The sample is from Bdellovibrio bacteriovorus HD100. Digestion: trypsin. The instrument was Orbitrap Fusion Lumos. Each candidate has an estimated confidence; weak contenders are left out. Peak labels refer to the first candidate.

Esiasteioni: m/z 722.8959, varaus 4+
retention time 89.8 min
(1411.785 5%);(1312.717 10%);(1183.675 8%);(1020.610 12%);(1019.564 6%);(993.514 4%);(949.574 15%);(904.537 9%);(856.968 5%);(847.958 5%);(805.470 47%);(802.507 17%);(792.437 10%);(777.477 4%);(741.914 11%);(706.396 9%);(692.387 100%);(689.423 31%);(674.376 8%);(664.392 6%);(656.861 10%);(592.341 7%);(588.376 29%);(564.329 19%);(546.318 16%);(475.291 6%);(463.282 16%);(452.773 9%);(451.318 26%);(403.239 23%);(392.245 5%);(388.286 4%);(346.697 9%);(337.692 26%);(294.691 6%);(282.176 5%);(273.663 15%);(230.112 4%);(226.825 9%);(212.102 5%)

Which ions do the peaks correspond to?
{"y1 +K(+304.21)": 451.318, "y2 +H": 588.376, "y2++": 294.691, "y3 +T": 689.423, "y4 +L": 802.507, "y5 +F": 949.574, "y5++": 475.291, "y6 +A": 1020.610, "y7 +Y": 1183.675, "y7++": 592.341, "y8 +E": 1312.717, "y8++": 656.861, "y9 +V": 1411.785, "y9++": 706.396, "y10++ +A": 741.914, "y11++ +T": 792.437, "b1 +(+304.21)-S": 392.245, "b2 +A": 463.282, "b3 +T": 564.329, "b4 +Q": 692.387, "b5 +L": 805.470, "b6 +V": 904.537, "b7 +D": 1019.564, "y12-NH3++": 847.958, "b3-H2O": 546.318, "b4-H2O": 674.376, "a4": 664.392, "a5": 777.477, "internal-TQ-H2O": 212.102, "internal-TQ": 230.112}

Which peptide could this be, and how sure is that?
{"(+304.21)-SATQLVDSAQTAVEYAFLTHK(+304.21)": 0.99}

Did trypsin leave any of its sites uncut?
No.

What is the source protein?
Porin (Bd0459, Q6MQK7), residues 75 to 95.

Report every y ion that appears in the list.
y1, y2, y3, y4, y5, y6, y7, y8, y9, y10 and y11.

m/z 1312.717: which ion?
The annotation at m/z 1312.717 is y8, which stands for the last 8 residues (EYAFLTHK), charge 1+.